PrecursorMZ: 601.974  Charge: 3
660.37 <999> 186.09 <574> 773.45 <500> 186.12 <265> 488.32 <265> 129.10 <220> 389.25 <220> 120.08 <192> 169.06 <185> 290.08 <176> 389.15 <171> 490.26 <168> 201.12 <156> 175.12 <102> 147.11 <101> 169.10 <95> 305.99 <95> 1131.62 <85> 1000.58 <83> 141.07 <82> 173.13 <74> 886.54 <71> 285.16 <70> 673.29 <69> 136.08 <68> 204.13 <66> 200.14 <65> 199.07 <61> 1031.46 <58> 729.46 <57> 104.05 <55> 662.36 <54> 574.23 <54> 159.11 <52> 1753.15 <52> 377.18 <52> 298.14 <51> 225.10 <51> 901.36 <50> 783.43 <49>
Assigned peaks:
- y1 +K, 147.11
- y2 +G, 204.13
- y3 +K(cam), 389.25
- y4 +V, 488.32
- y6 +GD, 660.37
- y7 +I, 773.45
- y8 +L, 886.54
- y9 +N, 1000.58
- y10 +M, 1131.62
- b2 +AN, 186.09
- b3 +V, 285.16
- b5 +C(cam)E, 574.23
- b6 +V, 673.29
- b9 +MNL, 1031.46
- y1-H2O, 129.10
- y2-H2O, 186.12
- b2-NH3, 169.06
- b8-NH3, 901.36
- internal C(cam)E, 290.08
- internal VC(cam)E, 389.15
- imm(M), 104.05
ID: ANVC(cam)EVMNLIGDVK(cam)GK (confidence 0.90)
Chemical formula: C75H130N22O25S2; Calculated mass: 1802.9019 Da; Explained intensity: 73%; Cleavages seen: 12 of 15; Protein: Ribose-phosphate pyrophosphokinase (prs, Q181B3); Protein positions: 203-218; Protein's organism: Clostridioides difficile; Order taken from the database: A1-N2, C4-E5, G11-D12

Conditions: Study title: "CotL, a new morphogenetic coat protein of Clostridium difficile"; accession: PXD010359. The sample comes from Clostridioides difficile 630. Sample conditions: strain: 630; material: spores; extract: total spore proteins, urea 8 M. Proteolysis: trypsin. The instrument was Q Exactive HF, and the fragmentation method was HCD.